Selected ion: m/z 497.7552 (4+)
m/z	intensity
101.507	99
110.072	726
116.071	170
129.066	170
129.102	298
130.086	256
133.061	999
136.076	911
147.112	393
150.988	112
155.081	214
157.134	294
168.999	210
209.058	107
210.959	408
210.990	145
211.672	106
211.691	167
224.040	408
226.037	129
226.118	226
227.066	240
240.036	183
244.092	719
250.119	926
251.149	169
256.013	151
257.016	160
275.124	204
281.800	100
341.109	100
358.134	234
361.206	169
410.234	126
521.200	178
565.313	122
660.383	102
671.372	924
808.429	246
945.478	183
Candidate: DQNYPGAIAIHHPNVAE(+14.02)K
Probability: 85%
Next best: something unlisted - 15%
Modified residues: methylation on E17 | Molecular formula: C88H134N26O27 | Monoisotopic mass: 1986.9912 Da | Precursor error: +0.3 ppm | Matched intensity: 57% | Bonds covered: 9 of 17 | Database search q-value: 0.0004 | Residues whose order the peaks leave open: D1-Q2, P5-I8, A9-I10, P13-V15, A16-E17
Annotation:
101.507	99	unassigned
110.072	726	imm. H
116.071	170	unassigned
129.066	170	internal GA
129.102	298	y1-18
130.086	256	y1-17
133.061	999	unassigned
136.076	911	imm. Y
147.112	393	y1
150.988	112	unassigned
155.081	214	internal PG
157.134	294	unassigned
168.999	210	unassigned
209.058	107	unassigned
210.959	408	unassigned
210.990	145	unassigned
211.672	106	unassigned
211.691	167	unassigned
224.040	408	unassigned
226.037	129	unassigned
226.118	226	internal PGA
227.066	240	b2-17
240.036	183	unassigned
244.092	719	b2
250.119	926	unassigned
251.149	169	internal IH
256.013	151	unassigned
257.016	160	unassigned
275.124	204	internal HH
281.800	100	unassigned
341.109	100	b3-17
358.134	234	b3
361.206	169	y3
410.234	126	unassigned
521.200	178	b4
565.313	122	y10^2
660.383	102	unassigned
671.372	924	y6
808.429	246	y7
945.478	183	y8

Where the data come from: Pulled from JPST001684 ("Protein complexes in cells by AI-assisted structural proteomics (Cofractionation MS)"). The sample was taken from Bacillus subtilis subsp. subtilis str. 168. The sample: strain: 168. Peptides were generated by digestion with trypsin. The spectra were recorded on Q Exactive.